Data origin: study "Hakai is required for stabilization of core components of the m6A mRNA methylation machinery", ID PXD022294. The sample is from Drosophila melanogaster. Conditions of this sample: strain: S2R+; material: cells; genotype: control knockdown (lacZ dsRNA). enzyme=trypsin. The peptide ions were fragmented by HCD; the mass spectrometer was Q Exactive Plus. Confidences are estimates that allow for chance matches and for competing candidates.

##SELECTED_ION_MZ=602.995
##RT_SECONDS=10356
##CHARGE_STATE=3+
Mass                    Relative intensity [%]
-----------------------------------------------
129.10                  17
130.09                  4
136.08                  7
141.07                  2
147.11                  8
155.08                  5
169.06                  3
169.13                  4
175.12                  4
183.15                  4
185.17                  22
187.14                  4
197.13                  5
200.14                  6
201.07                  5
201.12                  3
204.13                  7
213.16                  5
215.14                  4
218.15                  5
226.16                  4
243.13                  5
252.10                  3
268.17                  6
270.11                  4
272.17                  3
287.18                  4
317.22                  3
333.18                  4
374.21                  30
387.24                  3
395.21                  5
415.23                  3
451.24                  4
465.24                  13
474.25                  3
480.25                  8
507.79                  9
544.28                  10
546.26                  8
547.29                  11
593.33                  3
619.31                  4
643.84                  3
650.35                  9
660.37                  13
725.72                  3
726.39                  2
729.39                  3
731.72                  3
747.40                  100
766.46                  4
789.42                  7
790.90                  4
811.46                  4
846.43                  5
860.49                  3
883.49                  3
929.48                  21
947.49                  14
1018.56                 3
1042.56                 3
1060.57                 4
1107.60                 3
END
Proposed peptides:
- M(ox)KGTILEGTIPGLFEGK - 99%
Modifications: oxidation on M1; Molecular formula: C81H135N19O25S; Theoretical neutral mass: 1805.9597 Da; Backbone bonds with an ion: 12 of 16; Taxon: Drosophila melanogaster; Neutral mass: 1805.963 Da
Peak labels: 747.40 y7+, 374.21 y7++, 929.48 b9-H2O+, 129.10 y1-H2O+, 947.49 b9+, 660.37 b6+, 465.24 b9-H2O++, 547.29 b5+, 544.28 int. PGLFE, 650.35 y6+, 147.11 y1+, 480.25 y4+, 789.42 b7+, 204.13 y2+, 268.17 int. IPG, 395.21 b7++, 197.13 int. TI-H2O, 155.08 int. PG, 243.13 int. LE, 846.43 b8+, 215.14 int. TI, 187.14 int. TI-CO, 1060.57 b10+, 130.09 y1-NH3+, 333.18 y3+, 593.33 y5+, 860.49 y8+, 729.39 y7-H2O+, 474.25 b9++, 1042.56 b10-H2O+, 1018.56 y10+, 415.23 int. PGLF, 883.49 b9-CH4SO+